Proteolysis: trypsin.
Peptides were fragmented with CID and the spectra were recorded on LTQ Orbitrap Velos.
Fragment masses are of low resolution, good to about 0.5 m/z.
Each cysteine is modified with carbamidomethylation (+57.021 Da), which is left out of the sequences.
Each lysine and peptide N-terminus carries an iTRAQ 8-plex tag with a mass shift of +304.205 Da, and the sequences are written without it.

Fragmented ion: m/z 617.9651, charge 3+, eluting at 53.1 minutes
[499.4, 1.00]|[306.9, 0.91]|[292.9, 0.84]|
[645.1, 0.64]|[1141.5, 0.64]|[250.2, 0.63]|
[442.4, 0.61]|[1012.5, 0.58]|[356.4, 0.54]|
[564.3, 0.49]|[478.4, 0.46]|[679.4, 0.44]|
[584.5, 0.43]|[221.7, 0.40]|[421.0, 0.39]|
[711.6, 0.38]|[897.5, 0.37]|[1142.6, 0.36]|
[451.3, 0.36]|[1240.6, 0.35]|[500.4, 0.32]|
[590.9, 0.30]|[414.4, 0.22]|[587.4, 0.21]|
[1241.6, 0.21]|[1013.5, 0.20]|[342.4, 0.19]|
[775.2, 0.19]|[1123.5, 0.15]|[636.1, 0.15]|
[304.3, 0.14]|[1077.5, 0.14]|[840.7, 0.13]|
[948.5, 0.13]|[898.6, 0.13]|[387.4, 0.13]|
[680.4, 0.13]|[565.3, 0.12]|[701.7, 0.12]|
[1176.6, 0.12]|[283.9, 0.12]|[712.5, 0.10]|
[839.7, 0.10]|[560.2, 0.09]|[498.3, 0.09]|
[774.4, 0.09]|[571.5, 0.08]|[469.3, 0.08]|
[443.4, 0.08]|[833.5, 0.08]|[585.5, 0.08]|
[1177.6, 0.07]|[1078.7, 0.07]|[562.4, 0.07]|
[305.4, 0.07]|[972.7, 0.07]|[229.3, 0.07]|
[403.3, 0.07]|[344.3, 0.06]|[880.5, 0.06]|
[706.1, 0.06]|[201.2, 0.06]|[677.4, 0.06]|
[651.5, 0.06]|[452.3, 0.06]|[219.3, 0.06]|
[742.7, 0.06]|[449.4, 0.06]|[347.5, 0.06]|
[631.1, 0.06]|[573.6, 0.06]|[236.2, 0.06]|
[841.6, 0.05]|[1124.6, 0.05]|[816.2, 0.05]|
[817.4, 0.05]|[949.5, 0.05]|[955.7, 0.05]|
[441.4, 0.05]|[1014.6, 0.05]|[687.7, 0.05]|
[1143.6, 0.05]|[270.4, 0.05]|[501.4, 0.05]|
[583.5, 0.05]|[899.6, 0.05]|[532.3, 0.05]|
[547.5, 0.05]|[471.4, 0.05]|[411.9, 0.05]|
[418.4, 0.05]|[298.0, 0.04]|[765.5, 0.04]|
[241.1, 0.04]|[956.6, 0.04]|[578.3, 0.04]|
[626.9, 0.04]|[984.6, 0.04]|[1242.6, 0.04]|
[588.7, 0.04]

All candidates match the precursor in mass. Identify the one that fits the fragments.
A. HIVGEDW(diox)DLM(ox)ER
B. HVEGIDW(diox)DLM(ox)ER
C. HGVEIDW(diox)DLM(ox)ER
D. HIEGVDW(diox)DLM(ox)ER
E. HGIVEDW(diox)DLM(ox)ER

E, HGIVEDW(diox)DLM(ox)ER. Matches (b and y ions) = 23 for A, 19 for B, 22 for C, 21 for D and 28 for E.

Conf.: high
Assignments:
mz,ion
499.4,b2
306.9,b3^2+
645.1,b8^2+
1141.5,y8
250.2,b2^2+
442.4,b1
1012.5,y7
356.4,b4^2+
564.3,y4
478.4,b6^2+
679.4,y5
584.5,a3
221.7,b1^2+
421.0,b5^2+
711.6,b4
897.5,y6
1142.6,y8 isotope
451.3,y3
1240.6,y9
500.4,b2 isotope
414.4,a1
587.4,b7^2+
1241.6,y9 isotope
1013.5,y7 isotope
775.2,b10^2+
636.1,b8-H2O^2+
304.3,y2
840.7,b5
898.6,y6 isotope
680.4,y5 isotope
565.3,y4 isotope
701.7,b9^2+
712.5,b4 isotope
839.7,b11^2+
571.5,y8^2+
469.3,b6-H2O^2+
443.4,b1 isotope
706.1,y11^2+
677.4,y10^2+
452.3,y3 isotope
449.4,y6^2+
841.6,b5 isotope
955.7,b6
471.4,a2